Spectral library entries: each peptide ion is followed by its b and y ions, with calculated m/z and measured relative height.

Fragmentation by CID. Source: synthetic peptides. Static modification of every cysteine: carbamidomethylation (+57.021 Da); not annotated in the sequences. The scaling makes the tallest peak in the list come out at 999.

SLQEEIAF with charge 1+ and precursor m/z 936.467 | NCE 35
BEGIN PEAKS
329.182;13 "b3"
350.207;2 "y3"
458.225;27 "b4"
479.250;13 "y4"
587.267;189 "b5"
608.293;14 "y5"
700.351;750 "b6"
736.351;92 "y6"
771.388;999 "b7"
849.435;1 "y7"
END PEAKS

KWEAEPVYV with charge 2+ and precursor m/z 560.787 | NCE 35
BEGIN PEAKS
258.134;3 "b4²⁺"
281.150;504 "y2"
315.182;15 "b2"
322.656;1 "b5²⁺"
371.182;12 "b6²⁺"
380.218;5 "y3"
420.716;50 "b7²⁺"
444.224;124 "b3"
477.271;516 "y4"
502.248;999 "b8²⁺"
515.261;94 "b4"
606.313;36 "y5"
644.304;484 "b5"
677.350;30 "y6"
741.357;9 "b6"
806.393;10 "y7"
840.425;919 "b7"
992.472;3 "y8"
1003.488;347 "b8"
END PEAKS

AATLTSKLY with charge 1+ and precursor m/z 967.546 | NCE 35
BEGIN PEAKS
295.165;6 "y2"
357.213;6 "b4"
423.260;40 "y3"
458.261;54 "b5"
510.292;49 "y4"
545.293;63 "b6"
611.340;49 "y5"
673.388;165 "b7"
724.424;34 "y6"
786.472;999 "b8"
825.472;28 "y7"
896.509;3 "y8"
END PEAKS